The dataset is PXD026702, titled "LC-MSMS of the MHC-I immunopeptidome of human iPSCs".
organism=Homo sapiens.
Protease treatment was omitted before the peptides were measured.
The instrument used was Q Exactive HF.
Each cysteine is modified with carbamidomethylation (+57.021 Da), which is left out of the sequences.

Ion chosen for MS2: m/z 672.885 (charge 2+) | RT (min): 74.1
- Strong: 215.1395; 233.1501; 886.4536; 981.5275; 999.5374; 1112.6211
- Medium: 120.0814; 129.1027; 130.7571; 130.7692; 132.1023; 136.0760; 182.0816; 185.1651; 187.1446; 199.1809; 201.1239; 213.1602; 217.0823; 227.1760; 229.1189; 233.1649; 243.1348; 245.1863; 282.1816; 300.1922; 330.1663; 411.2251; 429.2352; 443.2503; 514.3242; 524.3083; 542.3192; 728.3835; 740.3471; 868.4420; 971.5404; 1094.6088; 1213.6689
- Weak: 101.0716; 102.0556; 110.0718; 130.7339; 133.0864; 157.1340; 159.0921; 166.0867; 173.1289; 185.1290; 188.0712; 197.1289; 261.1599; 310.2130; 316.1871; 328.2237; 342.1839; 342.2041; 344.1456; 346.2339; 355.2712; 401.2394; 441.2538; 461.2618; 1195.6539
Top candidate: KLLEEDGTIITL (prob. 0.99)
Explained intensity: 57% | Bonds covered: 6 of 11 | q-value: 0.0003 | Residues whose order the peaks leave open: K1-L3, E4-D6, G7-T8
Annotation: 102.06 Imm-E | 132.10 y1 | 199.18 int(LL-CO) | 215.14 y2-H2O | 227.18 int(LL) | 233.15 y2 | 243.13 int(LE) | 328.22 y3-H2O | 346.23 y3 | 355.27 b3 | 728.38 b6 | 868.44 b8-H2O | 886.45 b8 | 971.54 a9 | 981.53 b9-H2O | 999.54 b9 | 1094.61 b10-H2O | 1112.62 b10 | 1195.65 b11-H2O | 1213.67 b11